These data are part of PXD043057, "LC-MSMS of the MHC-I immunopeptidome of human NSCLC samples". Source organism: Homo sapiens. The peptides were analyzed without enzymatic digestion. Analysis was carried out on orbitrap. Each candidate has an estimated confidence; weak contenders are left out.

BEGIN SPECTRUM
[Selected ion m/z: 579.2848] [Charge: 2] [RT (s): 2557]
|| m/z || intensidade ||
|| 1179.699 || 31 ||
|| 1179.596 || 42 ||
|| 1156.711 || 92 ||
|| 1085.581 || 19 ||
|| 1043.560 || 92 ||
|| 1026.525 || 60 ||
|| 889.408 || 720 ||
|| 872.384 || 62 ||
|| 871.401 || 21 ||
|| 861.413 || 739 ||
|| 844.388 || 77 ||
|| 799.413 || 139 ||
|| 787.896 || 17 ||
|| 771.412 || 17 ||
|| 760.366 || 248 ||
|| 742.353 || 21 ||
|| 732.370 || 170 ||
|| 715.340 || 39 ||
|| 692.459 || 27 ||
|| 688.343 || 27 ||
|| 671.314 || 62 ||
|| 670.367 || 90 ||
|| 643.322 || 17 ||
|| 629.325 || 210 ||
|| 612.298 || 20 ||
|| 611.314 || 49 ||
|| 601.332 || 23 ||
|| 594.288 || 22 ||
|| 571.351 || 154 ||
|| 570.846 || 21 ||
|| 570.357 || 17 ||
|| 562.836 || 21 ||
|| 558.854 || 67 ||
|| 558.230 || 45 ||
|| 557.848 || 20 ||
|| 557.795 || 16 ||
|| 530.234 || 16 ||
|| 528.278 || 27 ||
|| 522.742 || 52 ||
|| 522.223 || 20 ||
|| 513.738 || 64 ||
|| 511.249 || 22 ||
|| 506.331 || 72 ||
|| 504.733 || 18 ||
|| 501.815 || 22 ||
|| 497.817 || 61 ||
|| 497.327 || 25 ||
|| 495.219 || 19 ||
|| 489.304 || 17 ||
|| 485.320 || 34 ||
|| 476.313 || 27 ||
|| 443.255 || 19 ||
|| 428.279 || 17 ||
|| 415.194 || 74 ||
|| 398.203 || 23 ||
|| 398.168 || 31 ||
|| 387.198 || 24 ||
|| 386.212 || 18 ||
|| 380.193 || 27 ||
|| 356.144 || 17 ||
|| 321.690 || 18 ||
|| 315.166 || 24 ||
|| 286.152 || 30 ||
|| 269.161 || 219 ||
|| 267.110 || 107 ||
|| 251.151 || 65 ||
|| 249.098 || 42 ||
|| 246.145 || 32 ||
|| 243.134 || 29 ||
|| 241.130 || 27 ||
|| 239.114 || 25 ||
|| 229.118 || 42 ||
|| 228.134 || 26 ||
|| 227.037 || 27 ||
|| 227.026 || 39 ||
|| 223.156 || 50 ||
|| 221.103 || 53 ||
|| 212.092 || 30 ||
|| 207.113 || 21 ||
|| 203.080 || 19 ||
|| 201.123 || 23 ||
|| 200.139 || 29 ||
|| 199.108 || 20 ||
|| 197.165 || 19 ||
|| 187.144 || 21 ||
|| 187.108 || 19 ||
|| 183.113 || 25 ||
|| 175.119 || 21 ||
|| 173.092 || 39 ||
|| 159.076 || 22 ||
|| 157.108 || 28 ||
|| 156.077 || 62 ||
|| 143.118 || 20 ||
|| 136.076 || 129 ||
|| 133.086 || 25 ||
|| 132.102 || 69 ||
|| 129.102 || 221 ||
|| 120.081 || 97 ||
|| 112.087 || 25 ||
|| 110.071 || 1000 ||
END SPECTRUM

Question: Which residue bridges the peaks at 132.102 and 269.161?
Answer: A residue mass of 137.059, that of histidine (H), matches the observed gap of 137.059.

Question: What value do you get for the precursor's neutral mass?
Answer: Evaluating 2 × (m/z − 1.00728) gives 1156.555 Da.

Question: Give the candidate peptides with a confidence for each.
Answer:
* REEITMEHL - high

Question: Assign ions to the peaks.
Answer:
110.071 imm. H
112.087 imm. R-NH3
132.102 y1
239.114 int(EH-CO)
243.134 int(EI)
249.098 int(EH-H2O)
251.151 y2-H2O
267.110 int(EH)
269.161 y2
286.152 b2
315.166 b5 2+
380.193 y3-H2O
387.198 a3
398.168 b3-NH3
398.203 y3
415.194 b3
504.733 b8-H2O 2+
511.249 b4-NH3
513.738 b8 2+
528.278 b4
601.332 a5
611.314 b5-H2O
612.298 b5-NH3
629.325 b5
732.370 a6
742.353 b6-H2O
760.366 b6
861.413 a7
871.401 b7-H2O
872.384 b7-NH3
889.408 b7

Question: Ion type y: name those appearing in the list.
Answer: y1, y2 and y3.

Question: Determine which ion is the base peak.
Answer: mz=110.071; ion=imm. H; description=the immonium ion of histidine